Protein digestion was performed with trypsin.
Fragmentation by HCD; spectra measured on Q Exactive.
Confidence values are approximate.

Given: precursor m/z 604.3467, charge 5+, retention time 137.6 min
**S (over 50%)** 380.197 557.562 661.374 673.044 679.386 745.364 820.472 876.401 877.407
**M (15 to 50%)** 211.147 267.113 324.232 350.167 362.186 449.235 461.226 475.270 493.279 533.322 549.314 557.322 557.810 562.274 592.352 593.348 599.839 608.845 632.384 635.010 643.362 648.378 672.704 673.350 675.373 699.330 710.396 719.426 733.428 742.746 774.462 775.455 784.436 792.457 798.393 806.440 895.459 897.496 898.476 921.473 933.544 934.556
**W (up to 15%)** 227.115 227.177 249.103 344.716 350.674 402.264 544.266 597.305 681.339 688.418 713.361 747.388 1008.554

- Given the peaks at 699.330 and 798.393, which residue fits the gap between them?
  Gap 99.063: valine (V), residue mass 99.068.

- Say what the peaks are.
  211.147 internal-IP, 227.115 y2, 227.177 internal-LL, 249.103 b2-H2O, 267.113 b2, 324.232 internal-IPL, 350.167 y6^2, 362.186 b3-H2O, 380.197 b3, 449.235 y8^2, 461.226 y4, 475.270 b4-H2O, 493.279 b4, 544.266 y5-H2O, 562.274 y5, 592.352 b5, 597.305 y16^3, 635.010 y17^3, 661.374 b6-H2O, 672.704 y18^3, 673.044 y18^3 isotope, 679.386 b6, 688.418 internal-PLLINH, 699.330 y6, 710.396 y19^3, 713.361 y13^2, 742.746 y20^3, 774.462 b7-H2O, 792.457 b7, 798.393 y7, 895.459 y16^2, 1008.554 y18^2

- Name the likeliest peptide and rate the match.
    EHLLVSIPLLINHLQAESIVVHTYAAH - 0.99

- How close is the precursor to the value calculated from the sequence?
  That is an error of +15.7 ppm, since the calculated m/z is 604.3372.